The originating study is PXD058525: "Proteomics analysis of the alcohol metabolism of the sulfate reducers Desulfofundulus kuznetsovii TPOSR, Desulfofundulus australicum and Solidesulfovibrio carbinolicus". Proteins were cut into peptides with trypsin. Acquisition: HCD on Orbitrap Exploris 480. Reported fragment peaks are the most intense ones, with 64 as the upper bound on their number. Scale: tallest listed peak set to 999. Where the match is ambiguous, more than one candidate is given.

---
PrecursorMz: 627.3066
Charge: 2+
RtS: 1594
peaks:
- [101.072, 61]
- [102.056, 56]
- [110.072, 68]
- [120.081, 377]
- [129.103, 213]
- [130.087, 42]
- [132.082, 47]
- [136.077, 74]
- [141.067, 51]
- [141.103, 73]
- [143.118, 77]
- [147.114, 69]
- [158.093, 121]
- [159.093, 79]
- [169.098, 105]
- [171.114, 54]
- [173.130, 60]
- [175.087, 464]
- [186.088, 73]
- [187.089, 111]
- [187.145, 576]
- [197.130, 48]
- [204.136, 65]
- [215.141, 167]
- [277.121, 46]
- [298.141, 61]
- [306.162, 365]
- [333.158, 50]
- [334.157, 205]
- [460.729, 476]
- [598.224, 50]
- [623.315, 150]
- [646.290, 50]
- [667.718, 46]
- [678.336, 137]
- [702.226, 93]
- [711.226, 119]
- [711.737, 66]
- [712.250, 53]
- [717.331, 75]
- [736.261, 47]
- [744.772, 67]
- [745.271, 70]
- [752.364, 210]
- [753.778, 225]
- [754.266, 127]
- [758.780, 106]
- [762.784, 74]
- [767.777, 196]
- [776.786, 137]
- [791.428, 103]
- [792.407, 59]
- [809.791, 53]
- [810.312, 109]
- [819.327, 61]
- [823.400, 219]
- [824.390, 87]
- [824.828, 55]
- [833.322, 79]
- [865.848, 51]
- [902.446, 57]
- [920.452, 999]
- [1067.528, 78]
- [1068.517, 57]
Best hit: FWPAEGYQAGK, probability 99%
Mods: none
Molecular formula: C60H80N14O16
Monoisotopic mass: 1252.5877 Da
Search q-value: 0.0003
From protein: Phosphoribosylaminoimidazole-succinocarboxamide synthase (purC, A0A4P6HLR6)
Observed mass: 1252.599 Da
Marked peaks: 147.11 [y1 +K], 204.14 [y2 +G], 623.32 [y6], 752.36 [y7 +E], 823.40 [y8 +A], 920.45 [y9 +P], 460.73 [y9++], 334.16 [b2 +FW], 129.10 [y1-H2O], 130.09 [y1-NH3], 902.45 [y9-H2O], 306.16 [a2], 298.14 [int. PAE], 646.29 [int. PAEGYQ], 101.07 [imm. Q], 102.06 [imm. E], 120.08 [imm. F], 136.08 [imm. Y], 159.09 [imm. W]